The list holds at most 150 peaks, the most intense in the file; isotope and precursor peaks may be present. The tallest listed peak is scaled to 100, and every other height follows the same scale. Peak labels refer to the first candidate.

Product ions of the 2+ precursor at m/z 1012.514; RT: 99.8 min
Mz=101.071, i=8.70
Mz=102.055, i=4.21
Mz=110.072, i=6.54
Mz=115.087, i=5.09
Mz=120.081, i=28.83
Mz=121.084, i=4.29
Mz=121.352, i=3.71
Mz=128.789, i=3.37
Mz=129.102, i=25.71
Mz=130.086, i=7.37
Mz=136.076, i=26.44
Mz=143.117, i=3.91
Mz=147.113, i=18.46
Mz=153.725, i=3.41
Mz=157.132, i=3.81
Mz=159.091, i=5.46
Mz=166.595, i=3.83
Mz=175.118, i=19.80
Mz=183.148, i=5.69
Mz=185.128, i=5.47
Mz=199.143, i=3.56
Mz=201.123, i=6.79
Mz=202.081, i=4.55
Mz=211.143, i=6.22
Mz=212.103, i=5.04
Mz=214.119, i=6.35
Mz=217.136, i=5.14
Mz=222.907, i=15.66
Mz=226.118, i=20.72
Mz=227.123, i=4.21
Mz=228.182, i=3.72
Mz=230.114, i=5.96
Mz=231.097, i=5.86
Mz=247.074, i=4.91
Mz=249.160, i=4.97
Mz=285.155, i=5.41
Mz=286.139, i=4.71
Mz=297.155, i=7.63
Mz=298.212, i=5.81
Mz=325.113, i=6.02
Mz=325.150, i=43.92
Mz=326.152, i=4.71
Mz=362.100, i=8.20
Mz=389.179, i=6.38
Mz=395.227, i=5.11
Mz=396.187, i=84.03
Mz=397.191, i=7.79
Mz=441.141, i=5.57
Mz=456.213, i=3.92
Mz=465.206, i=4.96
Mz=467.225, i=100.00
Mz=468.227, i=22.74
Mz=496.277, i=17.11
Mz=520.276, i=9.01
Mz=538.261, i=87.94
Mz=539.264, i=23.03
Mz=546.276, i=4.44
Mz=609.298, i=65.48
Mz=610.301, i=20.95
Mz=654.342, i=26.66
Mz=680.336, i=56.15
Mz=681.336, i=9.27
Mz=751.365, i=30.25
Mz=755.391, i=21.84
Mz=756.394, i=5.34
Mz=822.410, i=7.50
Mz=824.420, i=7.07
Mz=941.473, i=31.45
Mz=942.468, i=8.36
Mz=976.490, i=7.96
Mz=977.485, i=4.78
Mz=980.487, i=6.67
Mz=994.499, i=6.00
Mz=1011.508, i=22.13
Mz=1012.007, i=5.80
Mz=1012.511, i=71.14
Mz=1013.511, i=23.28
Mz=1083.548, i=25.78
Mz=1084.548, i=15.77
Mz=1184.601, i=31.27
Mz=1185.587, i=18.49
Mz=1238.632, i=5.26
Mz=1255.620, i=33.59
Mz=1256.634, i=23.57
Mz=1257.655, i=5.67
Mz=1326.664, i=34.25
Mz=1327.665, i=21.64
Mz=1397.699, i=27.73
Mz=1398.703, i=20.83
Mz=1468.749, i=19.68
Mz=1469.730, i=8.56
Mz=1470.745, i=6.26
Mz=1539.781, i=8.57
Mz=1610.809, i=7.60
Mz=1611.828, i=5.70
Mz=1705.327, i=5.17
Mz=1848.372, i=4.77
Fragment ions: 147.113 (y1 +K), 395.227 (y3 +FT), 496.277 (y4 +T), 654.342 (y6 +GT), 755.391 (y7 +T), 1184.601 (y11), 1255.620 (y12 +A), 1326.664 (y13 +A), 1397.699 (y14 +A), 1468.749 (y15 +A), 1539.781 (y16 +A), 1610.809 (y17 +A), 941.473 (b12), 1083.548 (b14 +AA), 129.102 (y1-H2O), 130.086 (y1-NH3), 325.150 (b4-H2O), 396.187 (b5-H2O), 467.225 (b6-H2O), 538.261 (b7-H2O), 609.298 (b8-H2O), 680.336 (b9-H2O), 751.365 (b10-H2O), 822.410 (b11-H2O), 994.499 (b13-H2O), 102.055 (a1), 1012.511 (precursor²⁺), 214.119 (int AAA), 285.155 (int AAAA), 120.081 (immonium F), 159.091 (immonium W), 121.084 (immonium F+i), 326.152 (b4-H2O+i), 397.191 (b5-H2O+i), 468.227 (b6-H2O+i), 539.264 (b7-H2O+i), 610.301 (b8-H2O+i), 681.336 (b9-H2O+i), 756.394 (y7+i), 942.468 (b12+i), 1084.548 (b14+i), 1256.634 (y12+i), 1327.665 (y13+i), 1398.703 (y14+i)
Plausible peptides: {"Q[Deamidated]AAAAAAAAAATAAWTGTTFTK": "85%", "QAAAAAAAAAATAAWTGTTFTK selected as M+1": "5%"}
Mods: deamidation on Q1; Calculated monoisotopic mass: 2023.0011 Da; Source protein: Zinc finger RNA-binding protein (ZFR, Q96KR1); Organism: Homo sapiens; Observed mass: 2023.013 Da

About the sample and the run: The sample was sourced from Homo sapiens. Conditions of this sample: material: liver tissue; method: LC-MS/MS, Q Exactive HF. The digesting enzyme was trypsin. The experiment used HCD for fragmentation.